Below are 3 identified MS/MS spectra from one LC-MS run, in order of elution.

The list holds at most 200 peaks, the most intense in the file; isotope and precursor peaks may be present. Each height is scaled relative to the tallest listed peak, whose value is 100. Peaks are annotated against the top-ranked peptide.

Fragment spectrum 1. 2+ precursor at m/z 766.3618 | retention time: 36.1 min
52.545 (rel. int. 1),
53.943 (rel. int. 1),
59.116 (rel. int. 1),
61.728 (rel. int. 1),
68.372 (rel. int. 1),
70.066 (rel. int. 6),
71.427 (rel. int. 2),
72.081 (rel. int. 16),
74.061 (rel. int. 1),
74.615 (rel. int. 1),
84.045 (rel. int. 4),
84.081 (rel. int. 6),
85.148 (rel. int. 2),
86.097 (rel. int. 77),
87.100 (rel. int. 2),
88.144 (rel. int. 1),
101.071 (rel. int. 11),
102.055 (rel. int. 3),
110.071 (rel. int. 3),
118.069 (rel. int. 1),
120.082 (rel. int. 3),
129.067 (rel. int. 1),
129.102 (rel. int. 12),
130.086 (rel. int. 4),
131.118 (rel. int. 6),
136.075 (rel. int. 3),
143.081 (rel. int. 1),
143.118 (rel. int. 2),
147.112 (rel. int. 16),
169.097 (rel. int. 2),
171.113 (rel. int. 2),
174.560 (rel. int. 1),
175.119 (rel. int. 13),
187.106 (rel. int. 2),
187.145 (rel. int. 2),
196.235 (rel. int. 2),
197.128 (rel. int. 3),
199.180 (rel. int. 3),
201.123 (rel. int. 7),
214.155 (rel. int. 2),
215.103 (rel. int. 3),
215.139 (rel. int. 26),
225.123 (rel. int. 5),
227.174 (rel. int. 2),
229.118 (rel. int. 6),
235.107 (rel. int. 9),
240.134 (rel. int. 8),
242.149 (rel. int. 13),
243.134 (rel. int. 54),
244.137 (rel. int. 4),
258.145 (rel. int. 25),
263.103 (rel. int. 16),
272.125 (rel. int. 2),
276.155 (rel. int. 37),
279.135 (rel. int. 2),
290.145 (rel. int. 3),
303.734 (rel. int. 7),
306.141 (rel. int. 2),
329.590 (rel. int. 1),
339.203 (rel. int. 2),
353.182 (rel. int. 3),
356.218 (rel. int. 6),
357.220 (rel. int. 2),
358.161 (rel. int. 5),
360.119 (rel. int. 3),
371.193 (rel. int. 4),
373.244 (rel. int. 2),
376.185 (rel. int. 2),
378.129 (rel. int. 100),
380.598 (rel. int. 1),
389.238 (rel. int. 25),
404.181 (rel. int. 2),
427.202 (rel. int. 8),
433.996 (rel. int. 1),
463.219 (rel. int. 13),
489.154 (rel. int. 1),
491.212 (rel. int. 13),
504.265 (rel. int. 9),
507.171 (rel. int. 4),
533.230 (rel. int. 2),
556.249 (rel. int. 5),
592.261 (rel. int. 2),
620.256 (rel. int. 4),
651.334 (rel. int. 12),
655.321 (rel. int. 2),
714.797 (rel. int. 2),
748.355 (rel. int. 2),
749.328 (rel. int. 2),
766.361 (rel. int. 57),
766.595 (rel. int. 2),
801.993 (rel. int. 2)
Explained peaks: 86.10 (L/I immonium), 243.13 (b2), 215.14 (a2), 72.08 (V immonium), 175.12 (y1), 101.07 (Q immonium), 427.20 (y3), 356.22 (b3), 556.25 (y4), 225.12 (b2-H2O), 244.14 (b2 M+1), 84.05 (E-H2O immonium), 371.19 (internal ELQ), 290.15 (y2), 353.18 (internal ELQ-H2O), 102.06 (E immonium), 136.08 (Y immonium), 110.07 (H immonium), 357.22 (b3 M+1), 87.10 (L/I immonium M+1), 655.32 (y5)
Interpretation: IELQYDNVEHDR via the M+1 peak, very likely, 95%
Modified residues: none
Matched intensity: 34%

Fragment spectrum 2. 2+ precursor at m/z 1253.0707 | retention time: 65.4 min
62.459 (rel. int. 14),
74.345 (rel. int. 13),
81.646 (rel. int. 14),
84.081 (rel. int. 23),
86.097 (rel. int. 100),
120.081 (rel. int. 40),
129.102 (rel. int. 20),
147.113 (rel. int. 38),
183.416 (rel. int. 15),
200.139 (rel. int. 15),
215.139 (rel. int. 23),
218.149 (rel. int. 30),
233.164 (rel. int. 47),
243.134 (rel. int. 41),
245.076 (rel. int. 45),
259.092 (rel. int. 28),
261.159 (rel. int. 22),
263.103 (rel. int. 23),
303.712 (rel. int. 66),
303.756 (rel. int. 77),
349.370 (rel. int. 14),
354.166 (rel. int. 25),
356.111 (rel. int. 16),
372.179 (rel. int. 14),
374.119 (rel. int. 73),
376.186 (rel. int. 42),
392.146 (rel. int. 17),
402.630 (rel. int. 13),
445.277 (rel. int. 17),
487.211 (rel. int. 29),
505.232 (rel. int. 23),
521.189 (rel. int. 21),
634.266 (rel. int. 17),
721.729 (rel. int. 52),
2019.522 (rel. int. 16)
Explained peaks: 86.10 (L/I immonium), 374.12 (internal DEE), 233.16 (a2), 376.19 (b3), 120.08 (F immonium), 147.11 (y1), 218.15 (y2), 487.21 (b4-H2O), 505.23 (b4), 84.08 (K-NH3 immonium), 261.16 (b2), 521.19 (internal FDEE), 129.10 (y1-H2O), 445.28 (y4), 392.15 (internal FDE), 634.27 (b5), 356.11 (internal DEE-H2O), 200.14 (y2-H2O)
Interpretation: LFDEELADLDTSFTEM[+15.9949]GEQVAK via the M+1 peak, very likely, 90%
Modified residues: oxidation on M16
Matched intensity: 54%
From protein: Phosphate-specific transport system accessory protein PhoU (FTRO_0013590, A0A3F3H1B1)
Protein positions: 4-25
Organism: Fructobacillus tropaeoli

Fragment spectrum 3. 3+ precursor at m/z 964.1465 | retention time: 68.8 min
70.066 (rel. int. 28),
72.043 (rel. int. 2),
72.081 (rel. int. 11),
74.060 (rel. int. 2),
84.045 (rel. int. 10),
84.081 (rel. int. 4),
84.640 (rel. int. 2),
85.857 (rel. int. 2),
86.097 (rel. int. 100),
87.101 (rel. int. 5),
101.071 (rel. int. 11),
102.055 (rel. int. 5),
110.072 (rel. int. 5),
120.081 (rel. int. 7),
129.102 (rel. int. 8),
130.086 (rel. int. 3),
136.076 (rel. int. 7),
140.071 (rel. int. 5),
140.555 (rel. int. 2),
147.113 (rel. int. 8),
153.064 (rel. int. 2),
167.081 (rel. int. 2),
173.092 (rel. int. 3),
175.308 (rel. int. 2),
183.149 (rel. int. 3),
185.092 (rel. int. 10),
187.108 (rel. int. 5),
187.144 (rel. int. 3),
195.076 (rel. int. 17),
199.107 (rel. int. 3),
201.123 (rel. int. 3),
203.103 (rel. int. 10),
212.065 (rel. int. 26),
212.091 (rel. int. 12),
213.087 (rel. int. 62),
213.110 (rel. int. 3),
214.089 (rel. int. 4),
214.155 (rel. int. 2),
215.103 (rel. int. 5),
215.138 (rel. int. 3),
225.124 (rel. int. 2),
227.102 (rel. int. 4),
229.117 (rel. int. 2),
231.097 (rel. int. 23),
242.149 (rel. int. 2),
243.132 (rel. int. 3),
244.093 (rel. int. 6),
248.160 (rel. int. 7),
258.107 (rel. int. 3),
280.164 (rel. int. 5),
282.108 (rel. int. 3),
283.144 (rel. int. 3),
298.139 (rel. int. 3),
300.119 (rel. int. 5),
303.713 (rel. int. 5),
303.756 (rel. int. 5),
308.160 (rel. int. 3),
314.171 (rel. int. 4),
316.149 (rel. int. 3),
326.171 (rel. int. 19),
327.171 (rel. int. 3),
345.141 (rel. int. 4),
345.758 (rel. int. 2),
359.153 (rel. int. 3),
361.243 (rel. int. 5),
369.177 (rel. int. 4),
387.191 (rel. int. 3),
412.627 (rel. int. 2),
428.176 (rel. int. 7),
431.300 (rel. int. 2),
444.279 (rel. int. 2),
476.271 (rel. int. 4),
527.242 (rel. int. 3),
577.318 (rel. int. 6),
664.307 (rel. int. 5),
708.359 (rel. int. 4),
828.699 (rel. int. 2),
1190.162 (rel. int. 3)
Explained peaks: 86.10 (L/I immonium), 213.09 (b2-H2O), 70.07 (P immonium), 231.10 (b2), 326.17 (b3-H2O), 101.07 (Q immonium), 72.08 (V immonium), 203.10 (a2), 84.05 (E-H2O immonium), 185.09 (internal PS), 129.10 (y1-H2O), 147.11 (y1), 248.16 (y2), 428.18 (internal PSDQ), 136.08 (Y immonium), 244.09 (internal DQ), 577.32 (y5), 361.24 (y3), 102.06 (a1), 87.10 (L/I immonium M+1), 110.07 (H immonium), 664.31 (internal PSDQVH), 300.12 (internal PSD), 314.17 (internal LEA), 708.36 (y6), 84.08 (K-NH3 immonium), 476.27 (y4), 345.14 (internal QTD), 214.09 (b2-H2O M+1), 215.14 (internal TL), 201.12 (internal DL-CO), 243.13 (internal LE), 527.24 (internal PSDQV), 187.14 (internal TL-CO), 282.11 (internal PSD-H2O), 130.09 (y1-NH3), 167.08 (internal PS-H2O), 74.06 (y1²⁺), 214.16 (internal QL-CO), 229.12 (internal DL), 242.15 (internal QL), 225.12 (internal LE-H2O)
Interpretation: ETLPSDQVHLYQTDQLEALMTDLTK via the M+1 peak, very likely, 90%
Modified residues: none
Matched intensity: 72%
From protein: UDP-N-acetylmuramoyl-tripeptide--D-alanyl-D-alanine ligase (murF, A0ABN9YU68)
Protein positions: 393-417
Organism: Fructobacillus tropaeoli

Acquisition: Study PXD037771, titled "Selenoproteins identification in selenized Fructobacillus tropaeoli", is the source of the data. Sample from Fructobacillus tropaeoli. Sample conditions: strain: CRL 2034; material: cell-free extract; medium: MRSf; time: 24 h growth; extract: size-exclusion chromatography selenium peak fraction, trypsin digest. The proteins were cleaved with trypsin. Recorded with HCD fragmentation (instrument: Q Exactive HF).